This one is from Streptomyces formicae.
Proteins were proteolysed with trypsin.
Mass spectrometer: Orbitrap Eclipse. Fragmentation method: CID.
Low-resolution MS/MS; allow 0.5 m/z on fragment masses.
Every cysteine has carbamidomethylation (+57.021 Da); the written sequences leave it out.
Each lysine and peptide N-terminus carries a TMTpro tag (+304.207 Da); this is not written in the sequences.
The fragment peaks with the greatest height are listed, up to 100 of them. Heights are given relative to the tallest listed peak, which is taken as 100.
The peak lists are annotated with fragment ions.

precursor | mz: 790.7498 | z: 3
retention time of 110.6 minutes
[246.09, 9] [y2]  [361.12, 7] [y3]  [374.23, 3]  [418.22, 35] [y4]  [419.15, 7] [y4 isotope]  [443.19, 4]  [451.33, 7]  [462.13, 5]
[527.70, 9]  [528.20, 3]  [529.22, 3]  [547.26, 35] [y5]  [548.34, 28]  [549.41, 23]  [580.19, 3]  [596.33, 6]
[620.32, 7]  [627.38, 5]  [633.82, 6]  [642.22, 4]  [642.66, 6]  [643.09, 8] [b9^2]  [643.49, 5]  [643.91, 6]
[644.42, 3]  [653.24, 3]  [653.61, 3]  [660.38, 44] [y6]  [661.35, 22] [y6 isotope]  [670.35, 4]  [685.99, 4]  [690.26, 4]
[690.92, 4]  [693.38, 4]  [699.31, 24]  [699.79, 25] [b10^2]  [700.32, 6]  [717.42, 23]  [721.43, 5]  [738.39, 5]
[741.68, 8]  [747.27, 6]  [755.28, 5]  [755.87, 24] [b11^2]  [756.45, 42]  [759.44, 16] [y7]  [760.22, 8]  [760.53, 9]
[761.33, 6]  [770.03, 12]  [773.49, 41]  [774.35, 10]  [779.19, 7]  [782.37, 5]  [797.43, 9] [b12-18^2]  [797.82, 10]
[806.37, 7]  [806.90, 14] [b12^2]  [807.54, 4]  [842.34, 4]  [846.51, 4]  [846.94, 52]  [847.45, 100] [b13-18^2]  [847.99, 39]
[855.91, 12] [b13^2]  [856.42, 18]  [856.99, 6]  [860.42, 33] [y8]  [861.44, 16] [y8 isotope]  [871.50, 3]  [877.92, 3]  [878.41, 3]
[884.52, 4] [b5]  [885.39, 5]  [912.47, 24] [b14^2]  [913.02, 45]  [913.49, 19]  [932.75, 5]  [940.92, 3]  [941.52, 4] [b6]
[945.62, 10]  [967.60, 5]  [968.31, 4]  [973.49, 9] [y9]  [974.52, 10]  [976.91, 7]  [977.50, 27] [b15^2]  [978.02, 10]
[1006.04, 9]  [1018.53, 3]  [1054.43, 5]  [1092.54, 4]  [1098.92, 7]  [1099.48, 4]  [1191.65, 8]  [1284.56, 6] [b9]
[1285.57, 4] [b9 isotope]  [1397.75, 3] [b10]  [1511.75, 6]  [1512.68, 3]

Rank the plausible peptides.
TFTETGLDDLITVLEGDAR
Assignment confidence: confident

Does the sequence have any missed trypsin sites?
No site was missed.

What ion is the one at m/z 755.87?
At m/z 755.87 the ion is b11^2, which denotes the first 11 residues (TFTETGLDDLI), charge 2+.

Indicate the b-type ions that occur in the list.
b5, b6, b9, b10, b11, b12, b13, b14 and b15.

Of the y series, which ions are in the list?
y2, y3, y4, y5, y6, y7, y8 and y9.